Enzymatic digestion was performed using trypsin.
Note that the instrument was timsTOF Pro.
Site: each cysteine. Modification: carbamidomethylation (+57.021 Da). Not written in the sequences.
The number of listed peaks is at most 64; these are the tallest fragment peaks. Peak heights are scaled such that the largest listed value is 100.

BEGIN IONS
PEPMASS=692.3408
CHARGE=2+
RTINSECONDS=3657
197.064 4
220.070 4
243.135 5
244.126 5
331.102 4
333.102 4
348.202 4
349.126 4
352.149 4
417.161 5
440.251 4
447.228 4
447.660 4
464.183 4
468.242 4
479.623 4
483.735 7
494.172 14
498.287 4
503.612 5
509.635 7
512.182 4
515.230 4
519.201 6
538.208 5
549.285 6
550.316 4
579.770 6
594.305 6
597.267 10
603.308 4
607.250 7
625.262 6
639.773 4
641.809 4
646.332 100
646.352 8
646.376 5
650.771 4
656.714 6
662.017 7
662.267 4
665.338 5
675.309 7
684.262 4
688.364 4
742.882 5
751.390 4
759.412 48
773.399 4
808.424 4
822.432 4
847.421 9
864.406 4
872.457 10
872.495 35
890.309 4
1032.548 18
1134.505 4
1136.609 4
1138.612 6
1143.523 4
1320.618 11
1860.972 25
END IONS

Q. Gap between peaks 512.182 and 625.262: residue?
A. Between the peaks lies a gap of 113.080, matching leucine or isoleucine (L/I), for which the residue mass is 113.084.

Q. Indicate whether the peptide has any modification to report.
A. No modifications to list.

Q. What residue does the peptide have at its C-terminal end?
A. R (arginine).

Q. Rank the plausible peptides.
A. CSTYLLPICTR
P(correct): 0.99

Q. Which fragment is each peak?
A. b(3)-H2O (331.102); int STY (352.149); b(4)-H2O (494.172); b(4) (512.182); y(4) (549.285); a(5) (597.267); b(5)-H2O (607.250); b(5) (625.262); y(5) (646.332); y(6) (759.412); y(7) (872.495); y(9) (1136.609)

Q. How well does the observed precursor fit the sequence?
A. Referenced to the computed m/z of 692.3416, the error is -1.2 ppm.

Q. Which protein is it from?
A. Trypsin inhibitor ClTI-1-like (LOC113113506, A0A6P6QQ26, Carassius auratus), residues 29 to 39.

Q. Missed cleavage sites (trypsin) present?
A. Missed cleavages: none.